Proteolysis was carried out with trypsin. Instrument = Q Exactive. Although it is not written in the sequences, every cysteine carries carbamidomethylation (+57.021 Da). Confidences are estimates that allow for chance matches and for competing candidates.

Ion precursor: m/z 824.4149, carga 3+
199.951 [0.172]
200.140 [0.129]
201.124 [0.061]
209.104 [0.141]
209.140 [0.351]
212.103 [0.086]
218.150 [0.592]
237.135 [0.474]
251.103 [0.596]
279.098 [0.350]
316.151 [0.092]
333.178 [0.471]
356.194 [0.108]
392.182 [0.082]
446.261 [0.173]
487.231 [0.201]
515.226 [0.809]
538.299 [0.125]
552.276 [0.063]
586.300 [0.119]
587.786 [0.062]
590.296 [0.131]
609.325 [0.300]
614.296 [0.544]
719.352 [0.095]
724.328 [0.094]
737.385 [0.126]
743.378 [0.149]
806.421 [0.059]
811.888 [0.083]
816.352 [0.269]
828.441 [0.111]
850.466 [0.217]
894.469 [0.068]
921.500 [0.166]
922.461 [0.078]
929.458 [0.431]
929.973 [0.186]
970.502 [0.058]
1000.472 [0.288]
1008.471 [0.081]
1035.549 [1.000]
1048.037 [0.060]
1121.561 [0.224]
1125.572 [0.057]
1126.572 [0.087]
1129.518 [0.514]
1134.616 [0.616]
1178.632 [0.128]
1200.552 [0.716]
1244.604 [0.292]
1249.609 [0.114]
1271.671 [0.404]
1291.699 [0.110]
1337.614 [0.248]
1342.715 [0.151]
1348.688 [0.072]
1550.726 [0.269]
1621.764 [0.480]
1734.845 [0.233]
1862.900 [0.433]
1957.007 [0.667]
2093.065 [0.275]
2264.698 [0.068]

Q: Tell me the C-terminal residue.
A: Lysine (K)

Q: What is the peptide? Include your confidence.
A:
  DYVHVSDLAEAHVNALQYIDAK (high)

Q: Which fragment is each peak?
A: y9+ (1035.549) | b4+ (515.226) | b11+ (1200.552) | y18+ (1957.007) | y10+ (1134.616) | a2+ (251.103) | y2+ (218.150) | b5+ (614.296) | b10+ (1129.518) | b15+ (1621.764) | int. VH (237.135) | y3+ (333.178) | b17+ (1862.900) | y11+ (1271.671) | int. VH-CO (209.140) | b2+ (279.098) | y5+ (609.325) | b9+ (1000.472) | b7+ (816.352) | b14+ (1550.726) | b12+ (1337.614) | b16+ (1734.845) | y7+ (850.466) | a4+ (487.231) | y4+ (446.261) | y8+ (921.500) | y12+ (1342.715) | int. AH (209.104) | y2-H2O+ (200.140) | y6+ (737.385) | a5+ (586.300) | y15++ (828.441) | y3-NH3+ (316.151) | int. YID (392.182) | y2-NH3+ (201.124) | y18-NH3++ (970.502)